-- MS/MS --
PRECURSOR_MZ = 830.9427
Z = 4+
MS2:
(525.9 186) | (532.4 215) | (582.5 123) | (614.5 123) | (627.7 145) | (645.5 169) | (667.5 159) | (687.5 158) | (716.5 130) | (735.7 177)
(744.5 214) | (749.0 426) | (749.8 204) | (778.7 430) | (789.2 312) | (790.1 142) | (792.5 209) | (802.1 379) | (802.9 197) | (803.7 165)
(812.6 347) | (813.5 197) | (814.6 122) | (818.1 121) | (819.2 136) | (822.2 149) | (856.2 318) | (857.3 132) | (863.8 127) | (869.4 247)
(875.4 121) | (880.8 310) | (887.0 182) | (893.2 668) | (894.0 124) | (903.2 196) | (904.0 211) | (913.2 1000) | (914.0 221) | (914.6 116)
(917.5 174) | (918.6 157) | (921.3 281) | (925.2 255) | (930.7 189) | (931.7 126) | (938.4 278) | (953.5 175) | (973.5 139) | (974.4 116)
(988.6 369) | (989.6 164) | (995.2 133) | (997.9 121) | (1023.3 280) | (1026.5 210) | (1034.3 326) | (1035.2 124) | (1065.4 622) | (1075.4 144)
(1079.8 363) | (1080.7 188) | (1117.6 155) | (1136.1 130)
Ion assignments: y5 = 532.4; y6 = 645.5; y7 = 716.5; y9 = 917.5; y10 = 988.6; y11 = 1117.6; y18++ = 938.4; y20++ = 1023.3; y21++ = 1079.8; y22++ = 1136.1; b10++ = 525.9; b11++ = 582.5; b13++ = 667.5; b17++ = 863.8; b18++ = 921.3; b20++ = 1034.3; b22+++ = 778.7; y17++ or b25+++ = 869.4; b26+++ or y26+++ = 893.2; y10 iso1 = 989.6
Interpretation: KDTGEILGVHIIGLHAADLIHEASNAIATGQR (99%)
Modified residues: none | Formula: C144H238N44O46 | Precursor mass error: -6.6 ppm | Backbone bonds with an ion: 14 of 31 | Protein match: Dihydrolipoyl dehydrogenase (CHLRE_01g016514v5, A0A2K3E5S1) | Organism: Chlamydomonas reinhardtii | Neutral mass: 3319.742 Da | Order not shown by the fragments: K1-H10, H15-A17, S24-N25, A28-R32

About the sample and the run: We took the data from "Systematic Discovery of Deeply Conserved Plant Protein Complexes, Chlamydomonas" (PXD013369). Sampled organism(s): Chlamydomonas reinhardtii. Co-fractionation mass spectrometry (CF-MS) of Chlamydomonas reinhardtii native protein extracts, used to find conserved plant protein complexes. Whole-organism extract of strain UTEX 90 was separated by size exclusion and by ion exchange chromatography. An attempted nuclear extract of the cell-wall-less strain UTEX 2337 was separated by size exclusion. Each fraction was analysed by LC-MS/MS. The sample: run type: fraction series; strain: UTEX 2337 (cell wall-less); material: whole cells; extract: nuclear extract (CelLytic PN kit); method: size exclusion fractionation (BioSep-SEC-s4000), Orbitrap Fusion; fraction: 34. The proteins had been digested by trypsin. The fragment scans are low resolution (about ±0.5 m/z).